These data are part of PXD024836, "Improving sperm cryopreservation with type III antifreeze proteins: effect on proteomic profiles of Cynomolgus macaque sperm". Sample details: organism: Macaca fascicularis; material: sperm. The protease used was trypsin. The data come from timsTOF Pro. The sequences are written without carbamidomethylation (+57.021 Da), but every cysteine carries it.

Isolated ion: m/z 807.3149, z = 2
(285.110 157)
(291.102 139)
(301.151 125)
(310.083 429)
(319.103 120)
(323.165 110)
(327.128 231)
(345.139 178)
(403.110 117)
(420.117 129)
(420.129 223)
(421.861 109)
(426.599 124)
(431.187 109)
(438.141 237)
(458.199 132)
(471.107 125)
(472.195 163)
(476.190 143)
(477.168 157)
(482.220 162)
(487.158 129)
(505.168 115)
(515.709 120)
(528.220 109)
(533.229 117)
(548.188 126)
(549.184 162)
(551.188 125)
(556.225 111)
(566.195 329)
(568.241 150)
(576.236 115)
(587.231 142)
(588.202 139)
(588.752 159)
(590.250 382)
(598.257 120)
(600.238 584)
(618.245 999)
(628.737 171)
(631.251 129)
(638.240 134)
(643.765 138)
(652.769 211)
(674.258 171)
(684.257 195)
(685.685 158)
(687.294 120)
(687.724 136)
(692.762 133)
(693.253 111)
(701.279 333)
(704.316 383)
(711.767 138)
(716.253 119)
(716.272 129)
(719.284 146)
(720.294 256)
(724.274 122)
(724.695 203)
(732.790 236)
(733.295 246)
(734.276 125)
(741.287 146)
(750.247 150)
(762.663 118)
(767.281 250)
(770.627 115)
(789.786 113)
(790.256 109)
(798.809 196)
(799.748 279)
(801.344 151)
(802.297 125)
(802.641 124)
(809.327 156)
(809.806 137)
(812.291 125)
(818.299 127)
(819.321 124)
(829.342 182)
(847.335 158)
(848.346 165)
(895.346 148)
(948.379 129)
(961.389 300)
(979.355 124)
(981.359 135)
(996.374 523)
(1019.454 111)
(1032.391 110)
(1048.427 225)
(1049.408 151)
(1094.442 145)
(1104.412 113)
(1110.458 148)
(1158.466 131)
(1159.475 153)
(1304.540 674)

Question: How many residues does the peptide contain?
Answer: Residues: 14.

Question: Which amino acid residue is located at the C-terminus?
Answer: M, that is, methionine.

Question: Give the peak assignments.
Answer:
ion	m/z
y2	310.08
internal-GTC	319.10
b4-H2O	327.13
b4	345.14
internal-TQNS	431.19
y3	438.14
a5	477.17
b5-H2O	487.16
b5	505.17
y4-H2O	548.19
y4-NH3	549.18
y4	566.20
a6	590.25
b6-H2O	600.24
b6	618.25
b7-H2O	701.28
b7	719.28
y6-NH3	750.25
y6	767.28
parent-NH3^2	798.81
b8-H2O	829.34
y7	895.35
b9	961.39
y8-NH3	979.36
y8	996.37
b10	1048.43
b11-H2O	1158.47
b11-NH3	1159.48
b12	1304.54

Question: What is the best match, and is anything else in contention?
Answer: GEGTCITQNSQQCM
Conf.: confident, 99%
Runners-up: none found

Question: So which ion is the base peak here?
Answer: Ion: b6. m/z: 618.245. Corresponds to the first 6 residues (GEGTCI), charge 1+.